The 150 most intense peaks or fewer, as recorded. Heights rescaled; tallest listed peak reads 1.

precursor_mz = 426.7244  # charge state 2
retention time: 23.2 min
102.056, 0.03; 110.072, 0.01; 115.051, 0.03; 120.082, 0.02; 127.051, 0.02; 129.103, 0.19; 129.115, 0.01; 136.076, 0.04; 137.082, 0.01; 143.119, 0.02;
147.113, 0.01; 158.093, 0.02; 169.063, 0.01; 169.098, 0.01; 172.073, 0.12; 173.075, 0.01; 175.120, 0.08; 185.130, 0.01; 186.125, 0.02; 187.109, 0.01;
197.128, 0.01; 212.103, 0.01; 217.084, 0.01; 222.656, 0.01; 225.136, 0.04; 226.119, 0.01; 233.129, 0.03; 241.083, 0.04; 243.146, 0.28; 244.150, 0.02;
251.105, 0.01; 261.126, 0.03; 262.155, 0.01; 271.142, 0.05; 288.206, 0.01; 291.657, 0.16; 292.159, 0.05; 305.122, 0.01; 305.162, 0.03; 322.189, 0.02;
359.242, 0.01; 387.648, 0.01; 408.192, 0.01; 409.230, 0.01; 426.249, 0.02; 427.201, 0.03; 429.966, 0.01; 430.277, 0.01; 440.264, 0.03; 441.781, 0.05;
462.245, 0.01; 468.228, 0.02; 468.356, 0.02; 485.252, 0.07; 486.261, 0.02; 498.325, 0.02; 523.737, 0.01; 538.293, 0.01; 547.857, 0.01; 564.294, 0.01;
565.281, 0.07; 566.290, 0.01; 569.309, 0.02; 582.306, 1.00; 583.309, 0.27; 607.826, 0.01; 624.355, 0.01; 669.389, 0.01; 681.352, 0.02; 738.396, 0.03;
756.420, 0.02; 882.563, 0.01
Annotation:
ion	m/z
y1	175.120
y2	322.189
y3	485.252
y4	582.306
y4++	291.657
y6	738.396
b2	115.051
b3	172.073
b4	271.142
y1-NH3	158.093
y2-NH3	305.162
y3-NH3	468.228
y4-H2O	564.294
y4-NH3	565.281
a4	243.146
internal VP	197.128
internal PY-CO	233.129
internal PY	261.126
internal PYF	408.192
F immonium	120.082
R immonium	129.115
Y immonium	136.076
b3 iso1	173.075
a4 iso1	244.150
y4++ iso1	292.159
y4 iso1	583.309
Peptide: GGGVPYFR, near certain
Mods: none
Formula: C40H57N11O10
Theoretical neutral mass: 851.4290 Da
Error: +6.2 ppm
Matched intensity: 74%
Cleavages seen: 6 of 7
Neutral mass: 851.434 Da

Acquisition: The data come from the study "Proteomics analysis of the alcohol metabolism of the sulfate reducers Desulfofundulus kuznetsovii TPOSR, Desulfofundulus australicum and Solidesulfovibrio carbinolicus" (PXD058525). Sample details: material: cells; genotype: wild type; treatment: electron donor: methanol; dose: 20 mM; medium: sulfate basal medium with cobalt and vitamin B12; time: mid-exponential phase. The enzyme used for digestion was trypsin. These are HCD spectra acquired on Orbitrap Exploris 480.